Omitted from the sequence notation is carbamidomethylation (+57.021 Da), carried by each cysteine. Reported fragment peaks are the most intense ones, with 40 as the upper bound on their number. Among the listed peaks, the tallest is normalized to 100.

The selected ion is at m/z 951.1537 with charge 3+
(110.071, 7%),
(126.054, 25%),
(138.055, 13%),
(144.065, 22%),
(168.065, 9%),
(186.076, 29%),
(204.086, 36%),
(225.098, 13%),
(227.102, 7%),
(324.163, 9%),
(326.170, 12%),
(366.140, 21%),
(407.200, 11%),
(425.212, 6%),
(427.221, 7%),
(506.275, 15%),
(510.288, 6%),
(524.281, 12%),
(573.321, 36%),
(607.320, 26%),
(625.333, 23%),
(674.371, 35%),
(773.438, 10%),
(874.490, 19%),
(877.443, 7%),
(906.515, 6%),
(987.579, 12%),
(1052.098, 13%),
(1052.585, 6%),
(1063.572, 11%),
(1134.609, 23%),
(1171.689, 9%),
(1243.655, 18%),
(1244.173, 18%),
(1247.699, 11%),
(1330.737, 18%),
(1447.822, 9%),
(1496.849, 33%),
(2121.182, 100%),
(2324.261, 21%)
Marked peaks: 573.321 = y5 | 674.371 = y6 | 773.438 = y7 | 874.490 = y8 | 987.579 = y9 | 1171.689 = y11 | 1496.849 = y14 | 225.098 = b2 | 324.163 = b3 | 425.212 = b4 | 524.281 = b5 | 625.333 = b6 | 1063.572 = b10 | 1134.609 = b11 | 1247.699 = b12 | 1447.822 = b14 | 407.200 = b4-H2O | 506.275 = b5-H2O | 607.320 = b6-H2O | 1330.737 = b13-H2O | 138.055 = oxonium HexNAc fragment | 144.065 = oxonium HexNAc fragment | 168.065 = oxonium HexNAc-2H2O | 186.076 = oxonium HexNAc-H2O | 204.086 = oxonium HexNAc | 366.140 = oxonium HexHexNAc | 2121.182 = Y0 | 2324.261 = Y1 | 227.102 = int PE | 326.170 = int PLD | 510.288 = int PLDLA | 110.071 = Imm-H
Sequence: HSVTVTPLDLALTVTPEVTK + O-linked sugar of composition HexNAc2Hex2 (+730.264 Da) (site open) (90%)
Neutral mass: 2850.439 Da

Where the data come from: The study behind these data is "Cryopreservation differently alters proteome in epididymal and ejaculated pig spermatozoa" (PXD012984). Material from Sus scrofa domesticus was analysed. Digestion of the proteins employed trypsin. Instrument of acquisition: TripleTOF 5600.